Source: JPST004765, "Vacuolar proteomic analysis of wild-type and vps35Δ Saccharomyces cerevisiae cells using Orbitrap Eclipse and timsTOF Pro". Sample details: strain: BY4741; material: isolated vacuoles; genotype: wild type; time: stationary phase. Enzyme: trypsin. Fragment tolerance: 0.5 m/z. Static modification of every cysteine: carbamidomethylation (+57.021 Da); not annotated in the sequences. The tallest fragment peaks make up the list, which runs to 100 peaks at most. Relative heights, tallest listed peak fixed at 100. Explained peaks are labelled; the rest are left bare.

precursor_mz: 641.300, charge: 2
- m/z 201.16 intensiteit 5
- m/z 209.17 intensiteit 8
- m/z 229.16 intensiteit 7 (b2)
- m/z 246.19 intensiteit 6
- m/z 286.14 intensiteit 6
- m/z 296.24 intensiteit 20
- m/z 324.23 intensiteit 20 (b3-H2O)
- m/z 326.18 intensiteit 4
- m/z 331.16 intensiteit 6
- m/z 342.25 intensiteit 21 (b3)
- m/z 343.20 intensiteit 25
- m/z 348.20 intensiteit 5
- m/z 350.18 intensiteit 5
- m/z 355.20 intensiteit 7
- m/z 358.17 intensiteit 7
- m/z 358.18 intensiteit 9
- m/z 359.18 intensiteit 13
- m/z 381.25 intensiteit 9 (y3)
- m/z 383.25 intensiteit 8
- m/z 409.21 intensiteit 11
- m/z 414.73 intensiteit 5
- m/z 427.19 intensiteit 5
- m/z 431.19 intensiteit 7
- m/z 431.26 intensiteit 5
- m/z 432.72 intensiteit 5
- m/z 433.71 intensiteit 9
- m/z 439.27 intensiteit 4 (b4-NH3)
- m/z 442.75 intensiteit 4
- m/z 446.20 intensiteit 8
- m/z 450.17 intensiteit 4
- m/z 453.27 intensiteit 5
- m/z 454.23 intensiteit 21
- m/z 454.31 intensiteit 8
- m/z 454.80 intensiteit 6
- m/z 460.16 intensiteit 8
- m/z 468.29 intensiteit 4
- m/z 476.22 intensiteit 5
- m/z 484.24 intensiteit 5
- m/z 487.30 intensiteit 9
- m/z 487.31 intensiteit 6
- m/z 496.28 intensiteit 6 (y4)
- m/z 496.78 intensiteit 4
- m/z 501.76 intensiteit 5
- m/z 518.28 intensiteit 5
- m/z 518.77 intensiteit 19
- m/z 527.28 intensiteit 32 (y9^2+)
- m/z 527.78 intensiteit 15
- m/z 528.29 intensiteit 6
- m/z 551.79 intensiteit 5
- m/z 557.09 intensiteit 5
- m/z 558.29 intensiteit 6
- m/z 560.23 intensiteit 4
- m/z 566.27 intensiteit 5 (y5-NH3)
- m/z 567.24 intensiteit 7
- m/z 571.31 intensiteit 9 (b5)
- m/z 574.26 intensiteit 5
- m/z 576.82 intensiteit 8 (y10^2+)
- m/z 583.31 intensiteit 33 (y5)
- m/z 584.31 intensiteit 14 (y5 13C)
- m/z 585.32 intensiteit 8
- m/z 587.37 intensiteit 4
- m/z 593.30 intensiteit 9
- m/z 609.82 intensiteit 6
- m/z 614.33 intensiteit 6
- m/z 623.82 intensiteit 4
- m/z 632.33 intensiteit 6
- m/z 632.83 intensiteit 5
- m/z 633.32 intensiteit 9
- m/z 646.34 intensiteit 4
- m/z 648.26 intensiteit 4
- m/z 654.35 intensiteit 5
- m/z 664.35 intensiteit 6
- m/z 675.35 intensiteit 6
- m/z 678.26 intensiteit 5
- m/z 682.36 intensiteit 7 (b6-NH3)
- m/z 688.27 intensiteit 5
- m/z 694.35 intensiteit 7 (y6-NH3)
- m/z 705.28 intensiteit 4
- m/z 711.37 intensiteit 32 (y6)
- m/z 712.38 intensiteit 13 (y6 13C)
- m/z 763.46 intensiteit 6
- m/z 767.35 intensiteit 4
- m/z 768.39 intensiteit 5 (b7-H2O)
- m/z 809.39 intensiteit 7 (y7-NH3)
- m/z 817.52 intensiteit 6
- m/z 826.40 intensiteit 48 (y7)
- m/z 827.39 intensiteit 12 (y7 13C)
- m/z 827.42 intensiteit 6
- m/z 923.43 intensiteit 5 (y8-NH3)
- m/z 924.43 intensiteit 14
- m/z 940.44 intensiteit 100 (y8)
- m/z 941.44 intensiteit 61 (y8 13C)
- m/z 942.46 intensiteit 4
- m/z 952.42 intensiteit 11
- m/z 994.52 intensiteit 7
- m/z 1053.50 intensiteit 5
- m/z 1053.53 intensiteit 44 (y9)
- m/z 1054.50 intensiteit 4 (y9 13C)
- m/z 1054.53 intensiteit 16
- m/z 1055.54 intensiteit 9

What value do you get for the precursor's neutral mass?
With 1.00728 as the proton mass, (m/z − 1.00728) × 2 = 1280.585 Da.

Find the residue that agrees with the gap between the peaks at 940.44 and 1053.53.
They sit 113.09 apart, and that matches leucine or isoleucine (L/I) (residue mass 113.08).

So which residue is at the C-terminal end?
Residue: lysine (K).

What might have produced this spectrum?
1) EVINDQSDYAK: near certain, 99%

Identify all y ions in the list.
y3, y4, y5, y6, y7, y8, y9 and y10.

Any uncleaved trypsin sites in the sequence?
It has none.

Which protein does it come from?
Probable 1,3-beta-glucanosyltransferase GAS3 (GAS3, Q03655), residues 169 to 179.

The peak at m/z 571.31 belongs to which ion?
The peak at m/z 571.31 belongs to b5, i.e. the first 5 residues (EVIND), charge 1+.